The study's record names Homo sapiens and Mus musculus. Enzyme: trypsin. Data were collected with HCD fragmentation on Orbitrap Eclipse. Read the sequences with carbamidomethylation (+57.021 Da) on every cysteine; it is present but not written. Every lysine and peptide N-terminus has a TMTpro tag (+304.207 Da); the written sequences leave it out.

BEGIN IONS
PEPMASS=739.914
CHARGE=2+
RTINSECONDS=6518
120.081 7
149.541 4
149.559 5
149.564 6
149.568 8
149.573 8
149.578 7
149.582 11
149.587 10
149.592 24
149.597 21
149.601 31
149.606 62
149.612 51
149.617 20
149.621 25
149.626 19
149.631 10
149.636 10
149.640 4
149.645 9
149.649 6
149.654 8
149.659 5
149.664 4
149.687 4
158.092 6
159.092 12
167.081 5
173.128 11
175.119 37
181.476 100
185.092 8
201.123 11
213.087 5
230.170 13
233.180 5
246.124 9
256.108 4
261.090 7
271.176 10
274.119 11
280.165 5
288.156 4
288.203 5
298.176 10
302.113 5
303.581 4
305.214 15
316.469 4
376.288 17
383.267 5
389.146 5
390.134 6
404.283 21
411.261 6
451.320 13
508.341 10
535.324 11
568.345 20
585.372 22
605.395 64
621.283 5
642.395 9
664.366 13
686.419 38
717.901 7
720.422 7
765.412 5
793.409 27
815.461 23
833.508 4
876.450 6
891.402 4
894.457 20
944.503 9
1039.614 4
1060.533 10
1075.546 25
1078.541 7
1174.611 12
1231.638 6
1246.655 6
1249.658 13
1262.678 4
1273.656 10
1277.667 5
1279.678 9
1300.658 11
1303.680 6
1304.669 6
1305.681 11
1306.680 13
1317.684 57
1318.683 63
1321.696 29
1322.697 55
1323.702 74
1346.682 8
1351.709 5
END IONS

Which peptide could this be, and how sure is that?
1. VMEETPSILR, 99%

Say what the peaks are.
686.419 is y6; 175.119 is y1; 793.409 is b4; 1075.546 is y9; 815.461 is y7; 585.372 is y5; 404.283 is b1; 894.457 is b5; 568.345 is y5-17; 376.288 is a1; 305.214 is cleaved tag; 664.366 is b3; 535.324 is b2; 271.176 is y2-17; 298.176 is int(PSI); 1060.533 is b7-18; 944.503 is y8; 1078.541 is b7; 876.450 is b5-18; 390.134 is int(MEE); 158.092 is y1-17; 411.261 is int(PSIL); 765.412 is a4; 280.165 is int(PSI-18); 288.203 is y2

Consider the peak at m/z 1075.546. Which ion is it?
Ion y9 is the peak at m/z 1075.546: the last 9 residues (MEETPSILR), charge 1+.